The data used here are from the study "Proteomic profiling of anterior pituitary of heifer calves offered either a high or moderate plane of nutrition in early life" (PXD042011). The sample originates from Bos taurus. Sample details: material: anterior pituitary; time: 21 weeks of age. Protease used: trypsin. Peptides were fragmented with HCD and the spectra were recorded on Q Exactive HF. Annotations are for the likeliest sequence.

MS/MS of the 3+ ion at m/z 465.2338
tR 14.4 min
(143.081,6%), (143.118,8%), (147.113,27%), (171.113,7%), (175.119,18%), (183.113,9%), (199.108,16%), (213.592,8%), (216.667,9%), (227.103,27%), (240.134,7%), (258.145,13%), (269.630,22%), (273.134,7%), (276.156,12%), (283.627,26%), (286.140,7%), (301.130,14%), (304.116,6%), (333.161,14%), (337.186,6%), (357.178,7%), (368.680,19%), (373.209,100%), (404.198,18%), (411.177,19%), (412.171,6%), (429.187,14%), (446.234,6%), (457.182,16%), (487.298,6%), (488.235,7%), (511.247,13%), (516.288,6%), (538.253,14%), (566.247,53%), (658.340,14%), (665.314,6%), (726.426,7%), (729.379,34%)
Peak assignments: [(143.08, "AA internal"), (143.12, "VA-CO internal"), (147.11, "y1"), (171.11, "VA internal"), (199.11, "PE-CO internal"), (227.10, "PE internal"), (258.15, "y2-H2O"), (273.13, "a2"), (276.16, "y2"), (283.63, "b4²⁺"), (286.14, "AVD internal"), (301.13, "b2"), (333.16, "b5²⁺"), (357.18, "AAVD internal"), (368.68, "b6²⁺"), (373.21, "y3"), (404.20, "b7²⁺"), (411.18, "b3-H2O"), (429.19, "b3"), (488.24, "y4"), (511.25, "b9²⁺"), (538.25, "a4"), (566.25, "b4"), (658.34, "y6"), (665.31, "b5"), (729.38, "y7")]
Putative peptide: HYQHVAAVDPEK
Confidence: confident, 99%
Modified residues: none
Monoisotopic mass: 1392.6786 Da
Mass error: +0.7 ppm
Matched intensity: 80%
Cleavages seen: 10 of 11
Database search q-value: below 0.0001
Precursor neutral mass: 1392.680 Da